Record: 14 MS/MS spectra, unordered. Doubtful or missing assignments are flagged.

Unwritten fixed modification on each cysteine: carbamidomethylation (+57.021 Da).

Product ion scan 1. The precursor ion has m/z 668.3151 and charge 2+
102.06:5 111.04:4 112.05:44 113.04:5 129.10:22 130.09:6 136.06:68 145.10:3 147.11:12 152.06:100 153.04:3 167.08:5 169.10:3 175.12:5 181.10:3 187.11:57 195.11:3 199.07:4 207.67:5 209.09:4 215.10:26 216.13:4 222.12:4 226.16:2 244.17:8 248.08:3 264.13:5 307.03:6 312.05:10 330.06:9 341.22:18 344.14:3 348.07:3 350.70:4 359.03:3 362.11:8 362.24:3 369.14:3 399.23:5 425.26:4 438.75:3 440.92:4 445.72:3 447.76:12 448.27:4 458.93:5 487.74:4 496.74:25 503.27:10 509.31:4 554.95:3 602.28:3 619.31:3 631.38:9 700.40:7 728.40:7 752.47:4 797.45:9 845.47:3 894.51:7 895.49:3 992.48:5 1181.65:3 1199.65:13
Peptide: DVEPPS[+79.9663]PTASKK (98%)
Modifications: phosphorylation on S6
Formula: C54H91N14O23P
Calculated mass: 1334.6119 Da
Mass error: +2.8 ppm
Bond coverage: 5 of 11
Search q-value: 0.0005
Assignments:
Imm-E	102.06
y1-H2O	129.10
y1-NH3	130.09
y1	147.11
a2	187.11
b2	215.10
b3	344.14
y7-H3PO4^2+	350.70
int. PPS[+79.9663]	362.11
y3	362.24
y8-H3PO4^2+	399.23
y9-H3PO4^2+	447.76
y9-H2O^2+	487.74
y9^2+	496.74
y6	631.38
y7-H3PO4	700.40
y8-H3PO4	797.45
y9-H3PO4	894.51
y9	992.48

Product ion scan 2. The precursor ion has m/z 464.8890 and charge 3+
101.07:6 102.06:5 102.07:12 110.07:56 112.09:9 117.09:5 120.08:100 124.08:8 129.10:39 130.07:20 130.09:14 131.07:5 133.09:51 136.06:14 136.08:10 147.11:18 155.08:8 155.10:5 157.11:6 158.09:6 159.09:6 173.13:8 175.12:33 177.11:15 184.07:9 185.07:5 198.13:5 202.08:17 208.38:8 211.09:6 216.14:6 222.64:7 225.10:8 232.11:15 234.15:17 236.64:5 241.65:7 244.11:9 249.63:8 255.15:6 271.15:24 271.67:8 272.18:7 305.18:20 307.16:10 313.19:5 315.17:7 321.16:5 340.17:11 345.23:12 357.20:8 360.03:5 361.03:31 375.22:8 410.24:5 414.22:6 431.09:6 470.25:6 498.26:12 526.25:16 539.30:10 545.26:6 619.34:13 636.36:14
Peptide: QNLHS[+79.9663]PPGHGLR (99%)
Modifications: phosphorylation on S5
Formula: C56H90N21O19P
Calculated mass: 1391.6459 Da
Mass error: -0.6 ppm
Bond coverage: 5 of 11
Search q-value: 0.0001
Assignments:
a1	101.07
Imm-H	110.07
Imm-R-NH3	112.09
y1-H2O	157.11
y1-NH3	158.09
y1	175.12
b2-H2O	225.10
y4^2+	241.65
y3	345.23
y9-H3PO4^2+	470.25
y5	539.30
y6	636.36

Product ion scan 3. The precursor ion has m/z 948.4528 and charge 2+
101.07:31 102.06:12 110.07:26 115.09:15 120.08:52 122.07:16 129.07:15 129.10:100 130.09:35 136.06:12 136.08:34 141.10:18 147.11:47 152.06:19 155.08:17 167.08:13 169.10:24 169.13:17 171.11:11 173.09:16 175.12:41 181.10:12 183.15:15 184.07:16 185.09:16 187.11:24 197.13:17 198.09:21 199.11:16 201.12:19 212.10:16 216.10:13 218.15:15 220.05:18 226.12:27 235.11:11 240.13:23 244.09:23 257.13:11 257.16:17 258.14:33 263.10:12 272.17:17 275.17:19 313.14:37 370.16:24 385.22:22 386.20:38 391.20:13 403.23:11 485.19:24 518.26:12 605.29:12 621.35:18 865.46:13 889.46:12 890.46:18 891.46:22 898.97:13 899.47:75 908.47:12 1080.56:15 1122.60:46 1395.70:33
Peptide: S[+79.9663]AGGPLRPFSQLSDQQK (95%)
Modifications: phosphorylation on S1
Formula: C78H127N24O29P
Calculated mass: 1894.8938 Da
Mass error: -1.5 ppm
Bond coverage: 5 of 16
Assignments:
Imm-Q	101.07
Imm-F	120.08
y1-H2O	129.10
y1-NH3	130.09
y1	147.11
b3-H3PO4	198.09
int. GGP	212.10
y2-H2O	257.16
y2-NH3	258.14
y2	275.17
y3-H2O	385.22
y3-NH3	386.20
y3	403.23
y4	518.26
y5	605.29
b7-H3PO4	621.35
b9-H3PO4	865.46
precursor-H3PO4^2+	899.47
b11-H3PO4	1080.56
b14-H3PO4	1395.70

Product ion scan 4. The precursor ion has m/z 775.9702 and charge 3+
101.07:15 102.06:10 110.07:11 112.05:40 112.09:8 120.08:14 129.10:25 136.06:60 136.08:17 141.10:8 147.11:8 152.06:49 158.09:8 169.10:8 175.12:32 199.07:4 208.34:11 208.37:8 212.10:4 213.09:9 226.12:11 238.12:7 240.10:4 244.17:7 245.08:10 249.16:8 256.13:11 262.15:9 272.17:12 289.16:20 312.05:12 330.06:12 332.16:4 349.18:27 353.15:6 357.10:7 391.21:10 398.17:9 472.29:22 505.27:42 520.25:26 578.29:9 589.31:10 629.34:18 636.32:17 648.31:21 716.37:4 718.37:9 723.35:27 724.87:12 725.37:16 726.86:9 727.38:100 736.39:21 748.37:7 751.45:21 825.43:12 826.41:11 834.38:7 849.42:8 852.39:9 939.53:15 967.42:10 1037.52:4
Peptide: RYAEQQGS[+79.9663]DDEDESMGVSSR (99%)
Modifications: phosphorylation on S8
Formula: C87H137N28O43PS
Calculated mass: 2324.8853 Da
Mass error: +1.5 ppm
Bond coverage: 11 of 19
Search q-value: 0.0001
Assignments:
Imm-Q	101.07
Imm-E	102.06
Imm-R-NH3	112.09
Imm-Y	136.08
y1-NH3	158.09
y1	175.12
y2	262.15
y3-NH3	332.16
y3	349.18
b3	391.21
y5	505.27
b4	520.25
y6	636.32
b5	648.31
y7	723.35
y8-H2O	834.38
y8	852.39
y9	967.42

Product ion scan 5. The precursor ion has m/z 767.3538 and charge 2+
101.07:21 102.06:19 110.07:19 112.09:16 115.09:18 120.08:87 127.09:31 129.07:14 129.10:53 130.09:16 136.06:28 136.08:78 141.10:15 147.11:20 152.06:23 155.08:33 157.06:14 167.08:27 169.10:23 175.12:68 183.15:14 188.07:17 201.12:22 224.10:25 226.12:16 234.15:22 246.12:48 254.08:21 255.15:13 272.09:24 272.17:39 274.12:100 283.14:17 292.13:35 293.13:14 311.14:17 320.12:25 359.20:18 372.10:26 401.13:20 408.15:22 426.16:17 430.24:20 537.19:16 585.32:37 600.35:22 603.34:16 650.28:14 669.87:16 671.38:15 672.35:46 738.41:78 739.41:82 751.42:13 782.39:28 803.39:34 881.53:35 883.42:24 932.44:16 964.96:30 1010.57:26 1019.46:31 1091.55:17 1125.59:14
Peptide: GPS[+79.9663]SDELPAGLASPR (65%); else GPSS[+79.9663]DELPAGLASPR (35%)
The site of the modification is ambiguous.
Assignments for the first candidate:
Imm-E	102.06
Imm-R-NH3	112.09
a2	127.09
b2	155.08
y1	175.12
b3-H3PO4	224.10
int. PAG	226.12
y2-NH3	255.15
y2	272.17
b4-H3PO4	311.14
y3	359.20
b5-H3PO4	426.16
y4	430.24
y6	600.35
y7	671.38
y8-NH3	751.42
y9	881.53
y10	1010.57
y11	1125.59

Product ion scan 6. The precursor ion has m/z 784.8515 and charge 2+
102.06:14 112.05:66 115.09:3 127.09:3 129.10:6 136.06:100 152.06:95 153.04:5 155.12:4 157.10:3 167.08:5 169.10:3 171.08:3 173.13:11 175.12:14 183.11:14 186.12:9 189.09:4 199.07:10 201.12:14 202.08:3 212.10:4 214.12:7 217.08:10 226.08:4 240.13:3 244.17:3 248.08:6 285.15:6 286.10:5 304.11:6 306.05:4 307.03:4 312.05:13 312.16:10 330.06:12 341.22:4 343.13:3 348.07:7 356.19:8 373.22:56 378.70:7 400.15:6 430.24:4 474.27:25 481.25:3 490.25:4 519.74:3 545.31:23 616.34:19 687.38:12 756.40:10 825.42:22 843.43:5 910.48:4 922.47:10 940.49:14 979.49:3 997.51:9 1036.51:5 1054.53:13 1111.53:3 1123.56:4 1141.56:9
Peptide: LSESGGPSS[+79.9663]AAATPTR (85%); else LSESGGPS[+79.9663]SAAATPTR (10%)
The site of the modification is ambiguous.
Modifications: phosphorylation on S9
Formula: C60H102N19O28P
Calculated mass: 1567.6879 Da
Mass error: +0.3 ppm
Bond coverage: 8 of 15
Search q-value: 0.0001
Assignments for the first candidate:
Imm-E	102.06
a2	173.13
y1	175.12
b2-H2O	183.11
b2	201.12
int. SGG	202.08
int. GGP	212.10
int. AAA	214.12
int. SES-H2O	286.10
int. SES	304.11
b3-H2O	312.16
y3-NH3	356.19
y3	373.22
y8-H3PO4^2+	378.70
y4	474.27
y10^2+	519.74
y5	545.31
y6	616.34
y7	687.38
y8-H3PO4	756.40
y9-H3PO4	843.43
y10-H3PO4	940.49
y11-H3PO4	997.51
y12-H3PO4	1054.53
y13-H3PO4	1141.56

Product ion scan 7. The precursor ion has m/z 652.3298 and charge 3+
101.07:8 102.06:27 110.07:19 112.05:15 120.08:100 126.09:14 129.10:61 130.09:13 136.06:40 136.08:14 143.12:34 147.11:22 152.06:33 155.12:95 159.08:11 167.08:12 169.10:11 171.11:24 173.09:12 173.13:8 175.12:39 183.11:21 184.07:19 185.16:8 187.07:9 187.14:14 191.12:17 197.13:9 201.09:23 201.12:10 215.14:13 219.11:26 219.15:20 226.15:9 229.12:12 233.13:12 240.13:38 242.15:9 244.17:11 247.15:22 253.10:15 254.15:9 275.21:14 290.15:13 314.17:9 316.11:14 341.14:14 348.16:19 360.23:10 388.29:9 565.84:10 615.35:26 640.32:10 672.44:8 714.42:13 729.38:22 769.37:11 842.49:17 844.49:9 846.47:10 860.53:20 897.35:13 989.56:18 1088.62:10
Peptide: S[+79.9663]IGTIDAEVESTGNILKK (90%); else SIGT[+79.9663]IDAEVESTGNILKK (10%)
The site of the modification is ambiguous.
Modifications: phosphorylation on S1
Formula: C80H140N21O33P
Calculated mass: 1953.9660 Da
Mass error: +0.8 ppm
Bond coverage: 7 of 17
Assignments for the first candidate:
Imm-E	102.06
y1-H2O	129.10
y1-NH3	130.09
y1	147.11
b2-H3PO4	183.11
b3-H3PO4	240.13
a2	253.10
y2	275.21
y3	388.29
b7-H3PO4	640.32
y6	672.44
b8-H3PO4	769.37
y8-H2O	842.49
y8	860.53
y9	989.56
y10	1088.62

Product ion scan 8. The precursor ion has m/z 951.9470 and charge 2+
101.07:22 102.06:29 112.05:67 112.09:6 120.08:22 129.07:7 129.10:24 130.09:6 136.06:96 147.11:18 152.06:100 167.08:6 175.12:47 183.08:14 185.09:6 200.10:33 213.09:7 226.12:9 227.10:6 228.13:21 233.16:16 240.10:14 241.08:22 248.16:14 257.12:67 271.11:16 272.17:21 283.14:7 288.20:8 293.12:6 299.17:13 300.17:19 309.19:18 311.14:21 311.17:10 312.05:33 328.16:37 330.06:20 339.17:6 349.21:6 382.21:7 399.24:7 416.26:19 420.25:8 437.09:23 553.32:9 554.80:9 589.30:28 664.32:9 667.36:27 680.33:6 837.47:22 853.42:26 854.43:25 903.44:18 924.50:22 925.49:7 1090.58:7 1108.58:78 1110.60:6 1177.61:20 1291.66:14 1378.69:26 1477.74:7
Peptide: AQGAVSNS[+79.9663]PSSGLNHQLR (99%)
Modifications: phosphorylation on S8
Formula: C74H124N27O30P
Calculated mass: 1901.8745 Da
Mass error: +2.6 ppm
Bond coverage: 11 of 17
Assignments:
Imm-Q	101.07
Imm-R-NH3	112.09
y1	175.12
b2-NH3	183.08
b2	200.10
int. GAV	228.13
b3-NH3	240.10
b3	257.12
y2	288.20
a4	300.17
b4-NH3	311.14
b4	328.16
y3-NH3	399.24
y3	416.26
y4	553.32
y10^2+	554.80
y11-H3PO4^2+	589.30
y5	667.36
y7	837.47
y8	924.50
y10-H2O	1090.58
y10	1108.58
y11-H3PO4	1177.61
y12-H3PO4	1291.66
y13-H3PO4	1378.69
y14-H3PO4	1477.74

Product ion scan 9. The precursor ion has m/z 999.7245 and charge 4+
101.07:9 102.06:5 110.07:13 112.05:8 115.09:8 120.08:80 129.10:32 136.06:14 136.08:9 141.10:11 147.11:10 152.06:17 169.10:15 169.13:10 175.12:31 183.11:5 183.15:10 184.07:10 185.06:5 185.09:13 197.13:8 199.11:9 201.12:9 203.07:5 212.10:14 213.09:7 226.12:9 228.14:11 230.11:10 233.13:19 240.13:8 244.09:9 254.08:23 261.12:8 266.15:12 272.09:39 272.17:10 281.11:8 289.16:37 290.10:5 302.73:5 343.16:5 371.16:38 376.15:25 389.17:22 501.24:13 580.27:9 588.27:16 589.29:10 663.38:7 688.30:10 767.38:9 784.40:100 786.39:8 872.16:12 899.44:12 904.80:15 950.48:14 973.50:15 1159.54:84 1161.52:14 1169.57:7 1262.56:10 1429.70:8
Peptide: DSSVISLDRPDT[+79.9663]PESGLNMTAGVVTTIPYDPVSPDNR (70%); else DSSVISLDRPDTPES[+79.9663]GLNMTAGVVTTIPYDPVSPDNR (10%)
The site of the modification is ambiguous.
Assignments for the first candidate:
Imm-E	102.06
Imm-Y	136.08
int. PV-CO	169.13
y1	175.12
int. IS-H2O	183.11
b2-H2O	185.06
int. SP	185.09
int. PV	197.13
int. IS	201.12
b2	203.07
int. TAG-H2O	212.10
int. PD	213.09
int. LN	228.14
int. TAG	230.11
int. PY-CO	233.13
int. PY	261.12
b3-H2O	272.09
y2	289.16
b3	290.10
b4-H2O	371.16
int. PYD	376.15
b4	389.17
y4	501.24
y10^2+	580.27
y5	588.27
b6	589.29
y7-NH3	767.38
y7	784.40
y8	899.44
b9	973.50
y10	1159.54

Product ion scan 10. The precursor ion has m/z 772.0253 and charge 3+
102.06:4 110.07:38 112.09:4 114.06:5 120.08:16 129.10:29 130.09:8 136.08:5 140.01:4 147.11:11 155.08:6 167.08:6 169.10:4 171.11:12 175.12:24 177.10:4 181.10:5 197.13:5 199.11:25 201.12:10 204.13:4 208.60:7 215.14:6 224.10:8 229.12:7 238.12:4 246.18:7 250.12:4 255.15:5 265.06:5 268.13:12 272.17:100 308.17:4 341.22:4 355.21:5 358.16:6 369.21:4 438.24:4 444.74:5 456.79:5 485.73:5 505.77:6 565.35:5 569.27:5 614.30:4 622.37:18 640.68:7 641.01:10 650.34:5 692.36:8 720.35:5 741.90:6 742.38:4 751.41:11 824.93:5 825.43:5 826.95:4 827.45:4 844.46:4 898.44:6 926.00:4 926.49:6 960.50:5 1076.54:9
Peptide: TPS[+79.9663]PTGIVHAVSTHEGPIT[+79.9663]PR (95%)
Modifications: phosphorylation on S3 and phosphorylation on T19
Formula: C94H154N28O36P2
Calculated mass: 2313.0556 Da
Mass error: -0.7 ppm
Bond coverage: 5 of 20
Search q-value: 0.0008
Assignments:
Imm-E	102.06
Imm-H	110.07
Imm-R-NH3	112.09
int. GP	155.08
a2	171.11
y1	175.12
b2-H2O	181.10
b2	199.11
y2-NH3	255.15
int. PS[+79.9663]	265.06
b3-H3PO4	268.13
y2	272.17
int. VHA	308.17
y3-H3PO4	355.21
int. PTGI	369.21
y8-H3PO4^2+	444.74
b9^2+	485.73
y5-H3PO4	565.35
y6-H3PO4	622.37
y13-H3PO4^2+	692.36
y6	720.35
y14-H3PO4^2+	741.90
y7-H3PO4	751.41
y16-H3PO4^2+	826.95
y16-H3PO4^2+ M+1	827.45
y18-H3PO4^2+	926.00
y10-H3PO4	1076.54

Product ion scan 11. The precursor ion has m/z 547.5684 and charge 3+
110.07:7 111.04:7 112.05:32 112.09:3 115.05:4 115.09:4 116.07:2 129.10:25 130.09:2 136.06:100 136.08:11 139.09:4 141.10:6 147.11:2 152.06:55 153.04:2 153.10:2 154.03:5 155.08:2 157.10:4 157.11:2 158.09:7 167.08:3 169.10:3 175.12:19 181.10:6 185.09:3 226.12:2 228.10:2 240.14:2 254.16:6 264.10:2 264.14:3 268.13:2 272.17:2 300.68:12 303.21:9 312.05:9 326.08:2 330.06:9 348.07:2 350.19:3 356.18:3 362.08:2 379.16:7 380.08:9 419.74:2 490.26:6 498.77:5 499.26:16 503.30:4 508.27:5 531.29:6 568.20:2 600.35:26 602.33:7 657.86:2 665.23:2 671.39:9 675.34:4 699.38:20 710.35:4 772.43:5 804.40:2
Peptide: GGSS[+79.9663]DAENATAPAEKR (55%); else GGS[+79.9663]SDAENATAPAEKR (35%)
The site of the modification is ambiguous.
Assignments for the first candidate:
Imm-R-NH3	112.09
b2	115.05
y1-H2O	157.11
y1-NH3	158.09
y1	175.12
y5^2+	300.68
y2	303.21
y4	503.30
y5	600.35
y6	671.39
y7	772.43

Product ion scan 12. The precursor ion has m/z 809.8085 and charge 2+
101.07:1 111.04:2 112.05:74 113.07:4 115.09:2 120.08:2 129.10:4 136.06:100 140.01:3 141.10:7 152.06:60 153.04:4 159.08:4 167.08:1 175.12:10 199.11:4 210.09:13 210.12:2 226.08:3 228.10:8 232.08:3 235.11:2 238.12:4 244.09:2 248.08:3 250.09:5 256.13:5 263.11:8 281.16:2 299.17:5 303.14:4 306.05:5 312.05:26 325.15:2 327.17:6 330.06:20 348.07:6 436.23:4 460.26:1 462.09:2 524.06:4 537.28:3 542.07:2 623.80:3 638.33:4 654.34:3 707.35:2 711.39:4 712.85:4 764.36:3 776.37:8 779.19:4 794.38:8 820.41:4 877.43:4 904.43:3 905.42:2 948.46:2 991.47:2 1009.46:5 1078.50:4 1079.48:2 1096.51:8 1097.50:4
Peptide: ASS[+79.9663]VSSQSS[+79.9663]TTGGFR (50%); else ASS[+79.9663]VSSQS[+79.9663]STTGGFR (25%)
The site of the modification is ambiguous.
Assignments for the first candidate:
Imm-Q	101.07
Imm-F	120.08
b2	159.08
y1	175.12
b3-H3PO4	228.10
b4-H3PO4	327.17
y4	436.23
y5	537.28
y6	638.33
y7-H3PO4	707.35
y8-H3PO4	794.38
y11-H3PO4	1096.51

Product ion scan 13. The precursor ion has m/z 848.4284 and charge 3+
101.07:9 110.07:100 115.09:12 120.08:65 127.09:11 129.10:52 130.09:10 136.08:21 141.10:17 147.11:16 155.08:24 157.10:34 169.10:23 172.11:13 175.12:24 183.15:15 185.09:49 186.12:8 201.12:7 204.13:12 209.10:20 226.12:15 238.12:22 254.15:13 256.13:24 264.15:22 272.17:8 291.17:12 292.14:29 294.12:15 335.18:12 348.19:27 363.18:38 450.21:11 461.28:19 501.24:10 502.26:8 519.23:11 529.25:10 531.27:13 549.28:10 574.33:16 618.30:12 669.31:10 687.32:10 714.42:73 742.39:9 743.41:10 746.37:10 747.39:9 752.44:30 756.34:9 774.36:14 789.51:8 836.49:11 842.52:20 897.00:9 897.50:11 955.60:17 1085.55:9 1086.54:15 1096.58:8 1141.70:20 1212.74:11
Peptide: SPAPGHASS[+79.9663]PAPGHASVIKPGVLGSGK (70%); else SPAPGHAS[+79.9663]SPAPGHASVIKPGVLGSGK (25%)
The site of the modification is ambiguous.
Assignments for the first candidate:
Imm-H	110.07
int. PG-CO	127.09
y1-H2O	129.10
y1-NH3	130.09
int. PA-CO	141.10
y1	147.11
int. PG	155.08
a2	157.10
int. PA	169.10
b2	185.09
y2-H2O	186.12
y2	204.13
int. HA	209.10
int. APG	226.12
b3-H2O	238.12
int. PGV	254.15
b3	256.13
y3	291.17
int. PGH	292.14
y4	348.19
int. APGH	363.18
int. PGHAS	450.21
y5	461.28
b6-H2O	529.25
int. PAPGHA	531.27
int. PGHASV	549.28
b7	618.30
b8-H2O	687.32
y8	714.42
y16^2+	752.44
b9-H3PO4	774.36
y18^2+	836.49
y9	842.52
y10	955.60
y12	1141.70
y13	1212.74

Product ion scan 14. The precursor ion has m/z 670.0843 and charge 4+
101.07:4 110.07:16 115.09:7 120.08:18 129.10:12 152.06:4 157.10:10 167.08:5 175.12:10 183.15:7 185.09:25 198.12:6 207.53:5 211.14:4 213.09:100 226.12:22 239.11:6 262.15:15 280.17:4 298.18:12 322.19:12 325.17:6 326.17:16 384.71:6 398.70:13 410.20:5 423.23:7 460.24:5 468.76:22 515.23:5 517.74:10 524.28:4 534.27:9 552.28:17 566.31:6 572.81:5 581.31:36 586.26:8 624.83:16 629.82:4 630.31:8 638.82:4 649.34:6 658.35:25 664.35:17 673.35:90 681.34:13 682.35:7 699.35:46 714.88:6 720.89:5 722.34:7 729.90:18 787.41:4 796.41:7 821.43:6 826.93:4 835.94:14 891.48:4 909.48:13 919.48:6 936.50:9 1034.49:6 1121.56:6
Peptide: IAHTEFPIPDIPSPQPPARPSS[+79.9663]SR (60%); else IAHTEFPIPDIPSPQPPARPS[+79.9663]SSR (30%); else IAHTEFPIPDIPSPQPPARPSSS[+79.9663]R (5%)
The site of the modification is ambiguous.
Assignments for the first candidate:
Imm-Q	101.07
Imm-H	110.07
Imm-F	120.08
int. PS-CO	157.10
int. PS-H2O	167.08
y1	175.12
int. PI-CO	183.15
int. PS	185.09
int. PQ-CO	198.12
int. PI	211.14
int. PD	213.09
int. PQ	226.12
int. HT	239.11
y2	262.15
int. IPS-H2O	280.17
int. IPS	298.18
b3	322.19
int. IPD	326.17
b7^2+	398.70
int. PSPQ	410.20
b4	423.23
y9-H3PO4^2+	468.76
int. HTEF	515.23
y9^2+	517.74
a5	524.28
b5-H2O	534.27
b5	552.28
y11-H3PO4^2+	581.31
y12-H3PO4^2+	624.83
y13-H3PO4^2+	673.35
b6-H2O	681.34
b6	699.35
y13^2+	722.34
y14-H3PO4^2+	729.90
y15-H3PO4^2+	787.41
b7	796.41
y16-H3PO4^2+	835.94
b8-H2O	891.48
b8	909.48
b17^2+	919.48
y9-H3PO4	936.50
b10	1121.56

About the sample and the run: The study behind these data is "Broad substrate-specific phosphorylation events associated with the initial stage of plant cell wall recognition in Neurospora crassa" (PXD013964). Sample organism: Neurospora crassa. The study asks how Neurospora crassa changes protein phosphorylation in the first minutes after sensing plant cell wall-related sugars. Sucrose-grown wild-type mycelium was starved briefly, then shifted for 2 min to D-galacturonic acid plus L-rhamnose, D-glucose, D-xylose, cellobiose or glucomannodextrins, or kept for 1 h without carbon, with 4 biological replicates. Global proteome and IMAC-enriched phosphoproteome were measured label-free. Proteolytic enzyme: trypsin. Instrument: Q Exactive.